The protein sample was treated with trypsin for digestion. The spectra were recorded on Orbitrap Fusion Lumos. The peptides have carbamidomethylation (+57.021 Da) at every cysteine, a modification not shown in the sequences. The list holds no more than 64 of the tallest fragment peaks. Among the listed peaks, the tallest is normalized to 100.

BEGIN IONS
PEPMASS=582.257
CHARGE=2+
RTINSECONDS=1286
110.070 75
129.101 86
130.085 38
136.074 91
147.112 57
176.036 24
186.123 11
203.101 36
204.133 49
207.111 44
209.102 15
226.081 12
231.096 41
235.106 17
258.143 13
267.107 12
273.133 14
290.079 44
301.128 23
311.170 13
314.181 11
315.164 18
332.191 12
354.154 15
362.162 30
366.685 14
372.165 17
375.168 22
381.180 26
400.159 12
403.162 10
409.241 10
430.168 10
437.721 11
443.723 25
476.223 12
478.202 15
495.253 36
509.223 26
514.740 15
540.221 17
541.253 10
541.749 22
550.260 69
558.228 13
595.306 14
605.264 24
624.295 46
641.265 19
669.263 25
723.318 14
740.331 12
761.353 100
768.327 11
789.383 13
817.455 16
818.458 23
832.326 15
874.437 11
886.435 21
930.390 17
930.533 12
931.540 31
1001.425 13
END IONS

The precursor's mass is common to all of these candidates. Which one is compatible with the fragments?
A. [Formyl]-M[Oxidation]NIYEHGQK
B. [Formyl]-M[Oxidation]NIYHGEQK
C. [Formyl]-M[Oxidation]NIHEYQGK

C, which is [Formyl]-M[Oxidation]NIHEYQGK. The matched b and y ions number 10 for A, 8 for B and 15 for C.

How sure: probable
Annotation: 110.070 imm. H, 129.101 y1-H2O, 130.085 y1-NH3, 136.074 imm. Y, 147.112 y1, 176.036 b1, 186.123 y2-H2O, 204.133 y2, 226.081 b2-CH4SO, 267.107 HE internal, 290.079 b2, 314.181 y3-H2O, 315.164 y3-NH3, 332.191 y3, 375.168 a3, 381.180 y6 2+, 403.162 b3, 430.168 HEY internal, 437.721 y7 2+, 476.223 b4-CH4SO, 495.253 y4, 540.221 b4, 550.260 precursor-CH4SO 2+, 558.228 HEYQ internal, 605.264 b5-CH4SO, 624.295 y5, 641.265 a5, 669.263 b5, 761.353 y6, 768.327 b6-CH4SO, 832.326 b6, 874.437 y7